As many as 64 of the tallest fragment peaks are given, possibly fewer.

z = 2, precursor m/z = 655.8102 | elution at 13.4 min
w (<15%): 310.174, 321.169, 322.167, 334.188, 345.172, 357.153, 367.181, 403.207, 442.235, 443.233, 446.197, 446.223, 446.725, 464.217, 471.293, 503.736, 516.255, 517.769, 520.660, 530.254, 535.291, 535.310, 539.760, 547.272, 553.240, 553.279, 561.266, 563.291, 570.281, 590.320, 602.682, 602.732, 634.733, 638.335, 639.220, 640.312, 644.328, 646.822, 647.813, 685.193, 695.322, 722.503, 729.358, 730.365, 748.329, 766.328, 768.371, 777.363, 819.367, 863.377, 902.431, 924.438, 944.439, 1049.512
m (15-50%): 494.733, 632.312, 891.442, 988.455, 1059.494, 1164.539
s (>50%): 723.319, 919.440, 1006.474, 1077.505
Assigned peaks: 345.172 internal VSAS | 464.217 b5 | 494.733 b10-18^2 | 503.736 b10^2 | 530.254 b11-18^2 | 535.291 a6 | 553.279 internal PVC[+57.0215]PV | 563.291 b6 | 570.281 y6-18 | 640.312 internal PVC[+57.0215]PVS | 695.322 a7 | 723.319 b7 | 748.329 y7 | 891.442 a9 | 919.440 b9 | 944.439 y9 | 988.455 b10-18 | 1006.474 b10 | 1049.512 a11 | 1059.494 b11-18 | 1077.505 b11 | 1164.539 b12
ID: AASHPVC[+57.0215]PVSASQ
Probability: 0.99
Elemental formula: C54H87N17O19S
Precursor mass error: -2.0 ppm
Explained intensity: 69%
Bond coverage: 8 of 12
Protein: Zona pellucida sperm-binding protein 3 (ZP3, P48830)
Residues: 409-421
Precursor neutral mass: 1309.606 Da

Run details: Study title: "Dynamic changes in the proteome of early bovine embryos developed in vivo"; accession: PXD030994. The sample analysed here came from Bos taurus. Embryo pools lysed, reduced, alkylated and Trypsin/LysC digested with PreOmics iST kit; one embryo-equivalent (~300 ng) on Aurora C18 nanoLC column, 120 min gradient, timsTOF Pro DDA-PASEF; spectral counting quantification. Sample conditions: strain: Holstein (donor dams); material: pooled embryos; setting: developed in vivo; time: blastocyst. The peptides come from proteins digested with trypsin. Spectrometer: timsTOF Pro.